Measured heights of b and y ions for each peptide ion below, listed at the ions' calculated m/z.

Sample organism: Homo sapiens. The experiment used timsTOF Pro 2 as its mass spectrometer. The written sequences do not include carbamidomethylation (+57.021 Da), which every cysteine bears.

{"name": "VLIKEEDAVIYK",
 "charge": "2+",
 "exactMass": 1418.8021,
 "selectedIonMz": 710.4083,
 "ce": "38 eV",
 "ions": [[310.176, 85, "y2+"], [423.260, 13, "y3+"], [454.339, 73, "b4+"], [522.329, 76, "y4+"], [583.381, 14, "b5+"], [593.366, 74, "y5+"], [708.393, 12, "y6+"], [712.424, 100, "b6+"], [827.451, 12, "b7+"], [837.435, 46, "y7+"], [898.488, 27, "b8+"], [966.478, 57, "y8+"], [997.556, 46, "b9+"], [1094.573, 100, "y9+"], [1110.641, 27, "b10+"], [1207.657, 33, "y10+"], [1320.741, 36, "y11+"]]}

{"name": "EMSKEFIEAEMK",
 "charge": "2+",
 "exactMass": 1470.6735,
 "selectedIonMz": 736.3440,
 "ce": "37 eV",
 "ions": [[278.153, 100, "y2+"], [407.196, 48, "y3+"], [476.217, 77, "b4+"], [478.233, 35, "y4+"], [605.260, 12, "b5+"], [607.276, 82, "y5+"], [720.360, 74, "y6+"], [752.328, 50, "b6+"], [865.412, 12, "b7+"], [867.428, 78, "y7+"], [994.455, 14, "b8+"], [996.471, 47, "y8+"], [1065.492, 28, "b9+"], [1124.566, 26, "y9+"], [1194.535, 17, "b10+"], [1211.598, 53, "y10+"], [1325.575, 12, "b11+"]]}

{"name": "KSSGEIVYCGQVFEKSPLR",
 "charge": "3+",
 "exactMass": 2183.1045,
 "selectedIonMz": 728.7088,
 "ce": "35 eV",
 "ions": [[300.695, 54, "y5++"], [385.256, 60, "y3+"], [432.727, 100, "b8++"], [438.751, 70, "y7++"], [472.288, 37, "y4+"], [488.285, 26, "y8++"], [489.230, 56, "b5+"], [512.742, 70, "b9++"], [580.825, 30, "y10++"], [600.383, 51, "y5+"], [602.314, 54, "b6+"], [605.282, 81, "b11++"], [654.816, 42, "b12++"], [660.840, 42, "y11++"], [701.383, 46, "b7+"], [729.425, 53, "y6+"], [742.372, 36, "y12++"], [848.448, 23, "y14++"], [864.446, 49, "b8+"], [876.494, 36, "y7+"], [941.480, 31, "y16++"], [975.562, 55, "y8+"], [984.996, 41, "y17++"], [1024.477, 21, "b9+"], [1028.512, 35, "y18++"], [1160.642, 34, "y10+"], [1209.557, 29, "b11+"], [1308.625, 28, "b12+"], [1320.673, 54, "y11+"], [1483.736, 12, "y12+"]]}

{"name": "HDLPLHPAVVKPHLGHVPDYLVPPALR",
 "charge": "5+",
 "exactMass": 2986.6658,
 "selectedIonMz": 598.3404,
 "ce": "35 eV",
 "ions": [[277.176, 27, "y5++"], [288.203, 31, "y2+"], [359.240, 28, "y3+"], [366.177, 14, "b3+"], [441.235, 34, "b8++"], [456.293, 35, "y4+"], [490.769, 33, "b9++"], [540.303, 34, "b10++"], [553.346, 100, "y5+"], [576.314, 7, "b5+"], [652.414, 15, "y6+"], [713.373, 21, "b6+"], [765.498, 30, "y7+"], [1079.600, 19, "b10+"], [1140.641, 6, "y10+"], [1207.695, 6, "b11+"]]}

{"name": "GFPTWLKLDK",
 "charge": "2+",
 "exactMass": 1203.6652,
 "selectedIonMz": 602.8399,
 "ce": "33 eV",
 "ions": [[262.140, 29, "y2+"], [503.319, 30, "y4+"], [589.277, 26, "b5+"], [616.403, 14, "y5+"], [702.361, 84, "b6+"], [802.482, 85, "y6+"], [903.530, 35, "y7+"], [943.540, 55, "b8+"], [1000.583, 100, "y8+"]]}

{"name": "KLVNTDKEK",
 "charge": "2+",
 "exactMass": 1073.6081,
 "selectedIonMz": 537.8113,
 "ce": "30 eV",
 "ions": [[341.255, 52, "b3+"], [404.250, 50, "y3+"], [455.298, 83, "b4+"], [519.277, 71, "y4+"], [620.325, 100, "y5+"], [671.372, 62, "b6+"], [734.368, 24, "y6+"], [799.467, 24, "b7+"], [833.436, 62, "y7+"], [946.520, 55, "y8+"]]}